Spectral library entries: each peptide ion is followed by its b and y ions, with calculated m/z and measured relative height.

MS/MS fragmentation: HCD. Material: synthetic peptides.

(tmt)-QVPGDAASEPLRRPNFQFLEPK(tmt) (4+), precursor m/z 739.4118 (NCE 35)
(473.328, 100) (y2); (743.750, 73) (y17+++); (726.398, 66) (b5); (457.297, 57) (b2); (624.367, 52) (y13+++); (833.450, 42) (y20+++); (358.229, 41) (b1); (376.276, 35) (y1); (828.106, 27) (b20+++); (909.495, 27) (b15++)
(866.473, 24) (y21+++); (602.371, 20) (y3); (120.081, 19) (imm(F)); (797.435, 19) (b6); (1084.547, 19) (b9); (715.455, 18) (y4); (862.524, 16) (y5); (868.473, 12) (b7); (237.168, 9) (y2++); (1241.656, 9) (b20++)
(1249.671, 9) (y20++); (698.375, 7) (b17+++); (725.896, 7) (b12++); (747.397, 7) (b18+++); (955.505, 7) (b8); (860.457, 5) (b21+++); (983.029, 5) (b16++); (536.300, 4) (b13+++); (606.666, 4) (b15+++); (752.927, 4) (y10++)
(936.046, 4) (y13++); (667.381, 3) (y14+++); (696.391, 2) (y15+++)

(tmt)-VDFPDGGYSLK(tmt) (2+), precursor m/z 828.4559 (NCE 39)
(444.266, 100) (b2); (853.498, 31) (y6); (376.276, 29) (y1); (1065.578, 24) (y8); (591.334, 23) (b3); (803.414, 23) (b5); (329.239, 17) (b1); (576.392, 15) (y3); (1212.646, 13) (y9); (489.360, 10) (y2)
(1327.673, 6) (y10); (968.525, 5) (y7); (739.455, 4) (y4); (796.477, 4) (y5); (917.457, 4) (b7); (860.435, 3) (b6); (1080.520, 3) (b8); (1167.552, 3) (b9); (688.387, 2) (b4); (1280.636, 2) (b10)

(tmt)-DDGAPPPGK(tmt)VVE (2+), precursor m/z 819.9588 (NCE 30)
(588.283, 100) (b4); (1051.635, 76) (y8); (746.432, 53) (b11++); (460.224, 51) (b2); (696.898, 40) (b10++); (647.364, 33) (b9++); (526.321, 27) (y8++); (954.582, 26) (y7); (1179.693, 19) (y10); (857.529, 18) (y6)
(517.246, 16) (b3); (685.335, 16) (b5); (345.197, 15) (b1); (647.864, 12) (y11++); (477.795, 10) (y7++); (1294.720, 5) (y11); (429.268, 4) (y6++); (760.477, 3) (y5); (782.388, 3) (b6); (703.455, 2) (y4)
(1122.672, 2) (y9); (936.462, 1) (b8)

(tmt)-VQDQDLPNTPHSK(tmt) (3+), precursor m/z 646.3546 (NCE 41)
(815.410, 100) (b5); (463.308, 78) (y2); (697.419, 38) (y4); (572.324, 33) (b3); (300.687, 32) (y3++); (600.367, 27) (y3); (329.239, 24) (b1); (376.276, 23) (y1); (928.494, 22) (b6); (457.297, 21) (b2)
(349.213, 12) (y4++); (700.383, 8) (b4); (1009.563, 4) (y7); (505.285, 3) (y7++); (1139.589, 3) (b8); (912.510, 2) (y6)